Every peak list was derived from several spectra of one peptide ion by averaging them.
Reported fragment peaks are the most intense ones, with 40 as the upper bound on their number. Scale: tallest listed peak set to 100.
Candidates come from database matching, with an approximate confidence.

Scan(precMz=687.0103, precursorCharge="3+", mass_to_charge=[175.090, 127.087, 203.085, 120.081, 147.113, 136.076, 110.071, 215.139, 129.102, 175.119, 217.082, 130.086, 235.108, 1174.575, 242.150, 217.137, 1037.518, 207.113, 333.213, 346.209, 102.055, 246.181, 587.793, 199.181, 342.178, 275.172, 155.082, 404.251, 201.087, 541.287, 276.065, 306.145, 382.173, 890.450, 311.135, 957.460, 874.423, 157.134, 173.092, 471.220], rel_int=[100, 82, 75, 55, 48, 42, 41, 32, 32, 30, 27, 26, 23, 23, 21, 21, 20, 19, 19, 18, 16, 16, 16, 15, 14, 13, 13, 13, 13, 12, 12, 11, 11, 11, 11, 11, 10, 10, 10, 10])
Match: AMIEAGAAAVHFEDQ(deam)LASVK - high, 90%
Mods: deamidation on Q15
Elemental formula: C90H143N23O30S
Calculated mass: 2058.0092 Da
Bond coverage: 8 of 19
Source protein: Isocitrate lyase (aceA, P0A9G6)
Taxon: Escherichia coli
Residues whose order the peaks leave open: A1-M2, I3-V10, E13-L16
Ions assigned: 175.090 [a2], 203.085 [b2], 120.081 [Imm-F], 147.113 [y1], 110.071 [Imm-H], 129.102 [y1-H2O], 130.086 [y1-NH3], 1174.575 [y10], 242.150 [AAV internal], 1037.518 [y9], 333.213 [y3], 102.055 [Imm-E], 246.181 [y2], 587.793 [y10(2+)], 404.251 [y4], 201.087 [EA internal], 890.450 [y8], 173.092 [EA-CO internal]

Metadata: The sample originates from Escherichia coli. Fragmentation was done with HCD.